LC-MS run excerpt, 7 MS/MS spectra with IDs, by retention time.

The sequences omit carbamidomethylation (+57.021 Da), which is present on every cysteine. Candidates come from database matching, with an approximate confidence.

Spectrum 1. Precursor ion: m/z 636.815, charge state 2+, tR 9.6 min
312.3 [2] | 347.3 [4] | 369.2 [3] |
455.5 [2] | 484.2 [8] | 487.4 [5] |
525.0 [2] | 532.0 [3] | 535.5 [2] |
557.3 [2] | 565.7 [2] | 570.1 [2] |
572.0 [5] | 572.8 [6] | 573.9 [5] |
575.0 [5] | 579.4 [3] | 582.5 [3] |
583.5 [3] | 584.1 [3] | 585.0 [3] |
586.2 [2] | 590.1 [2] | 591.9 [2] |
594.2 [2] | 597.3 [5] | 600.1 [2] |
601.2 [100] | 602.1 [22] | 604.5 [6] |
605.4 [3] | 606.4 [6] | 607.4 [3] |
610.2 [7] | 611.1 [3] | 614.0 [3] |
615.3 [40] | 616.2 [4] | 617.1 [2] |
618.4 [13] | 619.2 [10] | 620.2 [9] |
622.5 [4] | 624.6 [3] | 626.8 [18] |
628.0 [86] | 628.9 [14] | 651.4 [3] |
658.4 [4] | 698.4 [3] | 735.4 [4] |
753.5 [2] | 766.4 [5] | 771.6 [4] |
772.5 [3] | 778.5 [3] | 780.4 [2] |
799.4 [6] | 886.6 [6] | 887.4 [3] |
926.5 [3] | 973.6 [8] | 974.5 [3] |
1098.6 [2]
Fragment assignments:
347.3 → y3
484.2 → y4
597.3 → y5
698.4 → y6
799.4 → y7
886.6 → y8
973.6 → y9
926.5 → b9
1098.6 → b11
579.4 → y5-H2O
369.2 → b4-H2O
557.3 → b6-H2O
658.4 → b7-H2O
628.0 → precursor-H2O²⁺
887.4 → y8+i
974.5 → y9+i
Top hit: EGISSTTIHGDR
Confidence in the match: very high
Calculated mass: 1271.6106 Da
Bonds covered: 8 of 11
Neutral mass: 1271.615 Da

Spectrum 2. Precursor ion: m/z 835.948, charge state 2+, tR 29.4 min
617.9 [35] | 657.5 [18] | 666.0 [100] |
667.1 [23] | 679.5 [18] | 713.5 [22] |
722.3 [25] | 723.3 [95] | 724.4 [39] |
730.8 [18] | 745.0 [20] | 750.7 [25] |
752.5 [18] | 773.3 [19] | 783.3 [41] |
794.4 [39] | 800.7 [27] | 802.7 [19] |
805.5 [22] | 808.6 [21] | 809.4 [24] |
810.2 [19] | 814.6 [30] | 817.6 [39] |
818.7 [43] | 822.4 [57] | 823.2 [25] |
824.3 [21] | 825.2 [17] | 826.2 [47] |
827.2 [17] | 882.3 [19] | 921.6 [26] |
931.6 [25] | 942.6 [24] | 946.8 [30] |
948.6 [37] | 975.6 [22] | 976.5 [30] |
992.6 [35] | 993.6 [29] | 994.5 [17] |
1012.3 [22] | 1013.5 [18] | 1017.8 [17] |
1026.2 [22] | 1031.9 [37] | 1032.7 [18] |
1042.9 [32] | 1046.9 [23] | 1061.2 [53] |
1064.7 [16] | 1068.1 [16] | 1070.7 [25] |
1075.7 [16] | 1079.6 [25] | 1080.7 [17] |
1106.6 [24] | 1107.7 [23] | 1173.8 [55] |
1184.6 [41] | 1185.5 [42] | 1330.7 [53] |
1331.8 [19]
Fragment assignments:
723.3 → y7
822.4 → y8
921.6 → y9
992.6 → y10
1330.7 → y13
666.0 → y13²⁺
679.5 → b6
948.6 → b9
931.6 → b9-NH3
1075.7 → b11-NH3
1064.7 → a11
724.4 → y7+i
823.2 → y8+i
1331.8 → y13+i
Top hit: LNLPQIAVVGSQSCGK
Confidence in the match: high
Calculated mass: 1669.8821 Da
Bonds covered: 5 of 15
Neutral mass: 1669.881 Da

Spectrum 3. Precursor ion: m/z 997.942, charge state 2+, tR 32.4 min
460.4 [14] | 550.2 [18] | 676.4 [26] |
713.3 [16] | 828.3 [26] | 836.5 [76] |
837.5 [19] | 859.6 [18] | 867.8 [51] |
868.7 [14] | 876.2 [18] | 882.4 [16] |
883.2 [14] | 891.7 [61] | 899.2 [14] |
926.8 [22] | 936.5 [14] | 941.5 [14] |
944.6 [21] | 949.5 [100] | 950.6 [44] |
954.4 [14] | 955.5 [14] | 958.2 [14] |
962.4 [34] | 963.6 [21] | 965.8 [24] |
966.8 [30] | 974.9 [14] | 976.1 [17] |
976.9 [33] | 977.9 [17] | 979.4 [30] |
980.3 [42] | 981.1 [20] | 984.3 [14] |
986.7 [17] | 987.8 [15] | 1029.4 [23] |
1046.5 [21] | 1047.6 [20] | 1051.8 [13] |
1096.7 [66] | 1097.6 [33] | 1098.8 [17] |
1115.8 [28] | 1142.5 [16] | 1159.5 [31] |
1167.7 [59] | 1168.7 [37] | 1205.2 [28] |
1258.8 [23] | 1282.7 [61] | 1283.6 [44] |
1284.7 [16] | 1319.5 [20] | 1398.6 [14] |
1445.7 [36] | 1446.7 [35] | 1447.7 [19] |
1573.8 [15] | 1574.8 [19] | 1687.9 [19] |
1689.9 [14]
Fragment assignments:
460.4 → y4
676.4 → y6
836.5 → y7
949.5 → y8
1096.7 → y9
1167.7 → y10
1282.7 → y11
1445.7 → y12
1573.8 → y13
1687.9 → y14
550.2 → b4
713.3 → b5
828.3 → b6
899.2 → b7
1046.5 → b8
1159.5 → b9
1319.5 → b10
882.4 → b7-NH3
1029.4 → b8-NH3
1142.5 → b9-NH3
837.5 → y7+i
950.6 → y8+i
1097.6 → y9+i
1168.7 → y10+i
1283.6 → y11+i
1446.7 → y12+i
Top hit: M[+15.9949]CNQYDAFLCSESIIK
Confidence in the match: very high
Calculated mass: 1993.8584 Da
Bonds covered: 10 of 15
Neutral mass: 1993.869 Da

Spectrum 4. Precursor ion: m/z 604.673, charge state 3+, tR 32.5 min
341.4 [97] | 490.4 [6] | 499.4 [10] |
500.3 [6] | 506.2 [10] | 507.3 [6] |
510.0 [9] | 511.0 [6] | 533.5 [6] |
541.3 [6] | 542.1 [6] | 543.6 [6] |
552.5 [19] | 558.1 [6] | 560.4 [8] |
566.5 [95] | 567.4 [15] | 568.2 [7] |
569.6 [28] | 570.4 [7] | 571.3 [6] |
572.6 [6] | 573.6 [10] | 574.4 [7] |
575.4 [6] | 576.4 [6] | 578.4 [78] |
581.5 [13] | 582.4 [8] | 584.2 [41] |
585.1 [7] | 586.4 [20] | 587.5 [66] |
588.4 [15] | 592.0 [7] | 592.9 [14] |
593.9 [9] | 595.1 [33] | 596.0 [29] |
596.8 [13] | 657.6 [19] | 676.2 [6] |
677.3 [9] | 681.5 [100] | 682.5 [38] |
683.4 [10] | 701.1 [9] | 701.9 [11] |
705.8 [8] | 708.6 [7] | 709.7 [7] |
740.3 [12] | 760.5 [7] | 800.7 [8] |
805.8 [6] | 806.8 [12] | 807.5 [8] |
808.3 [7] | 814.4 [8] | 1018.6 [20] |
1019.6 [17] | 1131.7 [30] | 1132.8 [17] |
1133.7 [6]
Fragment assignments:
584.2 → y5
681.5 → y6
341.4 → y6²⁺
572.6 → y10²⁺
657.6 → y12²⁺
499.4 → b5
1018.6 → b10
510.0 → b10²⁺
1131.7 → b11
581.5 → b6-NH3
566.5 → b11²⁺ or y5-H2O
585.1 → y5+i
682.5 → y6+i
1019.6 → b10+i
1132.8 → b11+i
Top hit: ALNSLVAYEGIPPNVVR
Confidence in the match: high
Calculated mass: 1810.9941 Da
Bonds covered: 5 of 16
Neutral mass: 1810.997 Da

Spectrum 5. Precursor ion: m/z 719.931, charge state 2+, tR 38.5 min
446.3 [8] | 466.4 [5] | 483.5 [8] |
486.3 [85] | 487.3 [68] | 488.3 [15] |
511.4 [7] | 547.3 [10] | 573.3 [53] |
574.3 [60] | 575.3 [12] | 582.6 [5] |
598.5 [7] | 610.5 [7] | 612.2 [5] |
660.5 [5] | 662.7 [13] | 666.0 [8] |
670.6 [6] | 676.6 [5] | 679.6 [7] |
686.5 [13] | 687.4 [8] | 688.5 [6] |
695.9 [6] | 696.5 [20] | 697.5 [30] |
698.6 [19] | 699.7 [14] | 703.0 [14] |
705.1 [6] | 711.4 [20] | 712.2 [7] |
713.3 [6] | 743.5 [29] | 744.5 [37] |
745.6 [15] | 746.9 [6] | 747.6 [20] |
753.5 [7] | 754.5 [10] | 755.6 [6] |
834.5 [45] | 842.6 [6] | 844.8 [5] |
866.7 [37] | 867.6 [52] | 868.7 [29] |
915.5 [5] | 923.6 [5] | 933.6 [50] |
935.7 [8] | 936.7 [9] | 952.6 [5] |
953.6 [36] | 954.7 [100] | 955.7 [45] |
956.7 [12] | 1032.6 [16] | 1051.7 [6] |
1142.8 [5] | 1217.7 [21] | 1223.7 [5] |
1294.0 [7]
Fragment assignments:
486.3 → y4
573.3 → y5
686.5 → y6
743.5 → y7
842.6 → y8
955.7 → y9
696.5 → b7
753.5 → b8
866.7 → b9
953.6 → b10
466.4 → b5-H2O
935.7 → b10-H2O
1032.6 → b11-H2O
956.7 → y9+i
Top hit: AIIADLVGLSPLEK
Confidence in the match: high
Calculated mass: 1437.8443 Da
Bonds covered: 6 of 13
Neutral mass: 1437.847 Da

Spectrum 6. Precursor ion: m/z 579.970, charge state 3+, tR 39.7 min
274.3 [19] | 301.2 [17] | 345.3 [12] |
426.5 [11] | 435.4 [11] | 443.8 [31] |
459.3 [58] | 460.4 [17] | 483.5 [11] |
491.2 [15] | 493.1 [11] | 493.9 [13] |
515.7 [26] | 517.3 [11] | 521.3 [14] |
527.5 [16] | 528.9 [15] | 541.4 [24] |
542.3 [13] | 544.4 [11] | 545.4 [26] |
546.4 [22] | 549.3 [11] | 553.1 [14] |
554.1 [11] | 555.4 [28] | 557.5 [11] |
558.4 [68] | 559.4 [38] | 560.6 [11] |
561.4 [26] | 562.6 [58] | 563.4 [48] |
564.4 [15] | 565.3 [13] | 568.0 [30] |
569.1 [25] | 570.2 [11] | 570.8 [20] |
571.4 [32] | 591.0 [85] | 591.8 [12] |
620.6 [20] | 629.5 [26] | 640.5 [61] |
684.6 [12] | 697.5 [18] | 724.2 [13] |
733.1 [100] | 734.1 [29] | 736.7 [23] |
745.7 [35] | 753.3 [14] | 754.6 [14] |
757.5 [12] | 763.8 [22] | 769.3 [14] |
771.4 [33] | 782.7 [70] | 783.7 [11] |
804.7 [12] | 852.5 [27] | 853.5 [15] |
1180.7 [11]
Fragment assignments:
274.3 → y2
345.3 → y3
459.3 → y4
558.4 → y5
629.5 → y6
757.5 → y7
443.8 → y8²⁺
528.9 → y10²⁺
745.7 → y14²⁺
753.3 → b7
852.5 → b8
491.2 → b9²⁺
555.4 → b10²⁺
1180.7 → b11
591.0 → b11²⁺
640.5 → b12²⁺
697.5 → b13²⁺
733.1 → b14²⁺
782.7 → b15²⁺
541.4 → y5-NH3
460.4 → y4+i
853.5 → b8+i
Top hit: TFGFQTAVEQAVNAVR
Confidence in the match: very high
Calculated mass: 1736.8846 Da
Bonds covered: 11 of 15
Neutral mass: 1736.888 Da

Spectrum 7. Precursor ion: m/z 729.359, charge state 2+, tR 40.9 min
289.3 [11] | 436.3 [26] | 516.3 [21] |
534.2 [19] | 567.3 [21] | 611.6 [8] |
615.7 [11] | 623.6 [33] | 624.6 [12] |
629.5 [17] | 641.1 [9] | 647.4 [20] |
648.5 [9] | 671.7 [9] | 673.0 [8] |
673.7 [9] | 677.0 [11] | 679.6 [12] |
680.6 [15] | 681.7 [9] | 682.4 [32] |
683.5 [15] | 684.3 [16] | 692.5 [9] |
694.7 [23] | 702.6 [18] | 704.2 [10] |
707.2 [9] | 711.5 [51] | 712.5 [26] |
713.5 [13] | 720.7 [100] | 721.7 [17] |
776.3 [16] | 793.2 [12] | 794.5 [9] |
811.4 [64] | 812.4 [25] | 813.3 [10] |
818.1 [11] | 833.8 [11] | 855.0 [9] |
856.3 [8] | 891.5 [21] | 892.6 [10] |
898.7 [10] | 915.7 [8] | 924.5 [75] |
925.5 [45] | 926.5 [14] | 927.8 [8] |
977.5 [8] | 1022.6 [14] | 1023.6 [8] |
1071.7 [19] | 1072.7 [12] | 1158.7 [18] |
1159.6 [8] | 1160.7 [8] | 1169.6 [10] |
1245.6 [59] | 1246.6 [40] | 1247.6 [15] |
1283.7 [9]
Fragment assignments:
289.3 → y2
436.3 → y3
567.3 → y4
682.4 → y5
811.4 → y6
924.5 → y7
1071.7 → y8
1158.7 → y9
1245.6 → y10
623.6 → y10²⁺
647.4 → b6
891.5 → b8
1022.6 → b9
1169.6 → b10
1283.7 → b11
516.3 → b5-H2O
629.5 → b6-H2O
720.7 → precursor-H2O²⁺
648.5 → b6+i
683.5 → y5+i
812.4 → y6+i
892.6 → b8+i
925.5 → y7+i
1023.6 → b9+i
1072.7 → y8+i
1159.6 → y9+i
1246.6 → y10+i
Top hit: VLSSFIEDMFNR
Confidence in the match: very high
Calculated mass: 1456.7021 Da
Bonds covered: 10 of 11
Neutral mass: 1456.703 Da

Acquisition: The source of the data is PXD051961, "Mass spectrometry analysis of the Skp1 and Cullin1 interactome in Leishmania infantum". The sample comes from Leishmania infantum. Conditions of this sample: material: promastigote cells; genotype: parental Cas9 T7 (untagged control); treatment: anti-myc pull-down, no bait (control); extract: anti-myc immunoprecipitate, on-bead tryptic digest. For digestion, trypsin was used. Setup: LTQ Orbitrap Velos, CID. Fragment m/z values are accurate only to about 0.5.